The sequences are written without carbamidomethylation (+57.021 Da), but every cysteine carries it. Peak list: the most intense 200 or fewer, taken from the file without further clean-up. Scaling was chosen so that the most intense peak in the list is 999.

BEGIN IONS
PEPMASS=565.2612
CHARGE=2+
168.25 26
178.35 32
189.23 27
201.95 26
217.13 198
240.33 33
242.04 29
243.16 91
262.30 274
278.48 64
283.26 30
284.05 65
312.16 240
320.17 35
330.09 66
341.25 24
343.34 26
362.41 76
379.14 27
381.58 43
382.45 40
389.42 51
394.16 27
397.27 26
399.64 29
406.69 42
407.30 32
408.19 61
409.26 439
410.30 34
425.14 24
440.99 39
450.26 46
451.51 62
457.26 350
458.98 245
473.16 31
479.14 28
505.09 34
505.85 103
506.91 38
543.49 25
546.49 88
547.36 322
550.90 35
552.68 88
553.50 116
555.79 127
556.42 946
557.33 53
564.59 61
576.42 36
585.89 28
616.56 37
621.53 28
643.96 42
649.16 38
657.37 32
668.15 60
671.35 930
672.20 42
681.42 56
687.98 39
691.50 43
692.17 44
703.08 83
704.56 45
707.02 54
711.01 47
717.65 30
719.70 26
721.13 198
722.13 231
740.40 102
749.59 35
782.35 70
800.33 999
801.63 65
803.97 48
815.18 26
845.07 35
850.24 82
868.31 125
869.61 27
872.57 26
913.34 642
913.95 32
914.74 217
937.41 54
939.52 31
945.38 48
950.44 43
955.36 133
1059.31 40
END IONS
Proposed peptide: DTLEDFFSR
Assignment confidence: 99%
Error: -0.8 ppm
Intensity explained: 51%
Backbone bonds with an ion: 6 of 8
Observed mass: 1128.508 Da
Explained peaks: 217.13 (b2), 262.30 (y2), 312.16 (b3-H2O), 330.09 (b3), 409.26 (y3), 410.30 (y3+i), 457.26 (y7²⁺), 458.98 (b4), 671.35 (y5), 672.20 (y5+i), 703.08 (b6-H2O), 721.13 (b6), 782.35 (y6-H2O), 800.33 (y6), 850.24 (b7-H2O), 868.31 (b7), 913.34 (y7), 937.41 (b8-H2O), 955.36 (b8)

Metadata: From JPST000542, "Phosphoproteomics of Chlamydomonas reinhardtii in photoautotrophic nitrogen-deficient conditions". The sample: organism: Chlamydomonas reinhardtii; material: cells; genotype: wild type; medium: photoautotrophic, nitrogen-deficient, air with 5% CO2. Digestion was done with trypsin. The mass spectrometer was LTQ Orbitrap. The fragment scans are low resolution (about ±0.5 m/z).